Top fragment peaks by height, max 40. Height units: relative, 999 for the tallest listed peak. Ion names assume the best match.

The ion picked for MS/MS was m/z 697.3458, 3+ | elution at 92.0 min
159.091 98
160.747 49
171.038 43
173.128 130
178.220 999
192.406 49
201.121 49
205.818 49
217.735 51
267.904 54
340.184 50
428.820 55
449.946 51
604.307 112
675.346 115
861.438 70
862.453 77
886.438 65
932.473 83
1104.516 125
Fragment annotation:
- y4, 604.31
- y5 +A, 675.35
- y6 +W, 861.44
- y7 +A, 932.47
- y9 +GD, 1104.52
- b2 +TV, 201.12
- a2, 173.13
- W immonium, 159.09
Suggested sequence: TVK(gg)IDSDLGDAWAFFYK
Posterior probability: 0.90
Next best: none in contention
Species: Homo sapiens

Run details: The biological material was derived from Homo sapiens. Experimental condition: strain: HEK293T; material: cells; genotype: mysterin RING finger mutant (H4014N) overexpression; extract: K-ε-GG ubiquitin remnant peptide enrichment. The proteins were cleaved with trypsin. Mass spectrometer Orbitrap Fusion Lumos, fragmentation HCD.